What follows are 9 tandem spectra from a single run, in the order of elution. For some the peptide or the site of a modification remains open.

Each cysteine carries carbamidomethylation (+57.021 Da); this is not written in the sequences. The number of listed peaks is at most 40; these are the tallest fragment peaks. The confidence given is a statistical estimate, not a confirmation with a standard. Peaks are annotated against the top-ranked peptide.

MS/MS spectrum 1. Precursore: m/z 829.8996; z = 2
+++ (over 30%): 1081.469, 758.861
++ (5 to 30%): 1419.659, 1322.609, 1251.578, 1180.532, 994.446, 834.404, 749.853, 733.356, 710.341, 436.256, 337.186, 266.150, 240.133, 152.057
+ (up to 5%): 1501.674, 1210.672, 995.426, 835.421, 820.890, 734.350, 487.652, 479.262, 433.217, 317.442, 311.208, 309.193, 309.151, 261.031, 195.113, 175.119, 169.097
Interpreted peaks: y1 +R (175.119); y5 (433.217); y9 (733.356); y10 +T (834.404); y11 +C (994.446); y12 +S (1081.469); y13 +V (1180.532); y14 +A (1251.578); y15 +A (1322.609); y16 +P (1419.659); y16(2+) (710.341); y17(2+) +P (758.861); b3 +AAP (240.133); b4 +P (337.186); b6 +AA (479.262); y17-H2O(2+) (749.853); a4 (309.193); precursor-H2O(2+) (820.890); internal AP (169.097); internal PP (195.113); internal APP (266.150); internal PPAAV (436.256)
Call: AAPPAAVSCTGGSVGGSGR
Reliability: 99%
Mods: only the fixed ones
Neutral mass: 1657.785 Da

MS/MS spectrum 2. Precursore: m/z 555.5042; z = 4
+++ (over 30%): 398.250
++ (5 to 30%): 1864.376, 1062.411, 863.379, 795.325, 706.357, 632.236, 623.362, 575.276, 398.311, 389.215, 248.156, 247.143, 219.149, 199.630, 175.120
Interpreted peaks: y1 +R (175.120); y3 +VD (389.215); y5 +AD (575.276); y10(2+) (632.236); b3 +RLQ (398.250); b3(2+) (199.630); b4(2+) +P (248.156); b6 +AG (623.362); y9-CH4SO (1062.411)
Call: RLQPAGAVYHCM(ox)EDADVDR
Reliability: 90%
Mods: oxidation on M12
Neutral mass: 2217.988 Da

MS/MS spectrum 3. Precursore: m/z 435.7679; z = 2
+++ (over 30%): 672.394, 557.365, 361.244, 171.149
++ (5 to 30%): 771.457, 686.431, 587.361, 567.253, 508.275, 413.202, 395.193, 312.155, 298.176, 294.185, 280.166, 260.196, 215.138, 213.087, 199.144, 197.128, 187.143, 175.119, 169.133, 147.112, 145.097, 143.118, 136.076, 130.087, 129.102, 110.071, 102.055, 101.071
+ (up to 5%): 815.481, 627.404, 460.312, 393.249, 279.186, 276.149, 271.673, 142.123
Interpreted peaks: y1 +K (147.112); y2 +L (260.196); y3 +T (361.244); y4 +V (460.312); y5 +P (557.365); y5(2+) (279.186); y6 +D (672.394); y7 +V (771.457); b2 +VV (199.144); y1-H2O (129.102); y1-NH3 (130.087); a2 (171.149); internal PV-CO (169.133); internal TL-CO (187.143); internal PV (197.128); internal DP (213.087); internal TL (215.138); internal PVT-H2O (280.166); internal PVT (298.176); internal VDP (312.155); internal DPVT (413.202)
Call: VVDPVTLK
Reliability: 99%
Mods: none
Neutral mass: 869.521 Da

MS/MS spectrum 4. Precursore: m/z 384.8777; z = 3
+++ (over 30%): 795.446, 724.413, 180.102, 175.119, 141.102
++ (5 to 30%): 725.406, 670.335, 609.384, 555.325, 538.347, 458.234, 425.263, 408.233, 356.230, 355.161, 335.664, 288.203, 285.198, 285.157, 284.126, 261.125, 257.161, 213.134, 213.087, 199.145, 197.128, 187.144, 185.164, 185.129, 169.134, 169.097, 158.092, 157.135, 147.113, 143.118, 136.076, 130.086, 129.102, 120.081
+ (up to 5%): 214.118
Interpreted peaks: y1 +R (175.119); y2 +I (288.203); y3 +H (425.263); y3(2+) (213.134); y4 +L (538.347); y5 +A (609.384); y6 +D (724.413); y7 +A (795.446); b2 +LM(ox) (261.125); y1-NH3 (158.092); y3-NH3 (408.233); b2-CH4SO (197.128); internal PAD (284.126); internal PADA (355.161)
Call: LM(ox)PADALHIR
Reliability: 99%
Mods: oxidation on M2
Neutral mass: 1151.611 Da

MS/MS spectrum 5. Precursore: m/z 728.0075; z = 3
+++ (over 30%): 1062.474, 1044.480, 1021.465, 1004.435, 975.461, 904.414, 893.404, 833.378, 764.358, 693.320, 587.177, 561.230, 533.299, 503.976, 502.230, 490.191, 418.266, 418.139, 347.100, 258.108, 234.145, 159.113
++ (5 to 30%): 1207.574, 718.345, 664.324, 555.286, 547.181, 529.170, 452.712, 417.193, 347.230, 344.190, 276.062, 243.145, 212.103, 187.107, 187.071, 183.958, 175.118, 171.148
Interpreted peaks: y2 +SK (234.145); y3 +I (347.230); y4 +A (418.266); y5 +D (533.299); y6 +C (693.320); y7 +A (764.358); y8 +E (893.404); y9 +Q (1021.465); y11 +SV (1207.574); b3 +GGK (243.145); b4 +T (344.190); b6 +PN (555.286); b7 +Y (718.345); b8 +D (833.378); b8(2+) (417.193); b9 +A (904.414); b9(2+) (452.712); b10 +A (975.461); b11 +S (1062.474); y9-NH3 (1004.435); y9-H2O(2+) (502.230); b11-H2O (1044.480); internal SV-CO (159.113); internal DA (187.071); internal SV (187.107); internal PN (212.103); internal QE (258.108); internal ACD (347.100); internal ACDA (418.139); internal PNYD (490.191); internal PNYDA (561.230)
Call: GGKTPNYDAASVQEACDAISK
Reliability: 99%
Mods: only the fixed ones
Neutral mass: 2181.001 Da

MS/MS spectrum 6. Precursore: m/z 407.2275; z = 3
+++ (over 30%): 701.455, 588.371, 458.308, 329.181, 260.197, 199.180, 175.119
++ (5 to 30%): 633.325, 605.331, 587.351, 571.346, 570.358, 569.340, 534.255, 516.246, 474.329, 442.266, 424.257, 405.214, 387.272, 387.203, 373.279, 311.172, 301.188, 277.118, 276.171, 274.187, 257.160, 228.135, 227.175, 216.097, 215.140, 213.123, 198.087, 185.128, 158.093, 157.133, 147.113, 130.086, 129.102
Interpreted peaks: y1 +R (175.119); y2 +V (274.187); y3 +L (387.272); y4 +A (458.308); y5 +E (587.351); b2 +KF (276.171); b3 +E (405.214); b4 +E (534.255); b5 +V (633.325); y1-NH3 (158.093); y2-NH3 (257.160); y5-H2O (569.340); b3-H2O (387.203); b4-H2O (516.246); a5 (605.331)
Call: KFEEVEALVR
Reliability: 99%
Mods: none
Neutral mass: 1218.661 Da

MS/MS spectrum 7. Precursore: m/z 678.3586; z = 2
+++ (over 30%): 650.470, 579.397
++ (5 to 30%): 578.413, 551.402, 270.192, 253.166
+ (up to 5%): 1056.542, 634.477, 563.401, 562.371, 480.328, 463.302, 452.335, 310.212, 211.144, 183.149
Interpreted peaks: y11 (1056.542)
Call: IWSAANAPAALDR
Reliability: 60%
Neutral mass: 1354.703 Da

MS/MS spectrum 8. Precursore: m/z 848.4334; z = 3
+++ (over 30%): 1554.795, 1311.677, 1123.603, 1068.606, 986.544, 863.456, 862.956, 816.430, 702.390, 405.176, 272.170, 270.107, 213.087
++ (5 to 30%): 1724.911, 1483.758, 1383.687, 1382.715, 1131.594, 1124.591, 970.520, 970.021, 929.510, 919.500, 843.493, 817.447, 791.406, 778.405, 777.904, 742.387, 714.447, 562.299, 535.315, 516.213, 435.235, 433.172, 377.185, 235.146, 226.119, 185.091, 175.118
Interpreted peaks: y1 +R (175.118); y2 +P (272.170); y3 +Y (435.235); y6 +PAV (702.390); y7 +N (816.430); y8 +I (929.510); y9 +G (986.544); y10 +H (1123.603); y10(2+) (562.299); y12 +ST (1311.677); y13 +A (1382.715); y14 +T (1483.758); y14(2+) (742.387); y15 +A (1554.795); y15(2+) (777.904); y17 +GI (1724.911); y17(2+) (862.956); y18(2+) +L (919.500); y19(2+) +T (970.021); internal PD-CO (185.091); internal PD (213.087); internal PDG (270.107); internal PDGY (433.172); y15(2+) 13C (778.405); y17(2+) 13C (863.456); y19(2+) 13C (970.520)
Call: ATPDGYTLGIATASTHGINPAVYPR
Reliability: 99%
Mods: none
Neutral mass: 2542.278 Da

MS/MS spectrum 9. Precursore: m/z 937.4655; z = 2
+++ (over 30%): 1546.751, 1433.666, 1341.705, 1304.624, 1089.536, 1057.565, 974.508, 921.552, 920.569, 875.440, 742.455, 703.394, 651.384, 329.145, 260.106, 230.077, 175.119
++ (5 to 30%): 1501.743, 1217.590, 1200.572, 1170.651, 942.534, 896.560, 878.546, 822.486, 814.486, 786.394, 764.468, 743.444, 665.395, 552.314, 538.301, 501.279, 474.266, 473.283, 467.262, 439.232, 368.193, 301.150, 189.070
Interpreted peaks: y1 +R (175.119); y4 +ALD (474.266); y7 +GLV (743.444); y8 +A (814.486); y9 +Q (942.534); y10 +D (1057.565); y11 +I (1170.651); y13 +GN (1341.705); y14 +C (1501.743); b2 +MG (189.070); b3 +A (260.106)
Call: MGALCGNIDQAGLVALDR
Reliability: 99%
Mods: only the fixed ones
Neutral mass: 1872.916 Da

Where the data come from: The sample was sourced from Cupriavidus metallidurans CH34. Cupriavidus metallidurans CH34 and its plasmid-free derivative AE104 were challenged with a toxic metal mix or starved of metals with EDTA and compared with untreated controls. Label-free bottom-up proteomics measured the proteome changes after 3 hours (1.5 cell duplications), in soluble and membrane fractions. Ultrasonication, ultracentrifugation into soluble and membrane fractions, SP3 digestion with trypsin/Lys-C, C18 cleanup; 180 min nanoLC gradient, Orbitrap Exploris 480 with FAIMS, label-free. Experimental condition: medium: Tris-buffered mineral salt medium with sodium gluconate. Cleaved with trypsin. Fragmentation was carried out by HCD, with Orbitrap Exploris 480 as the instrument.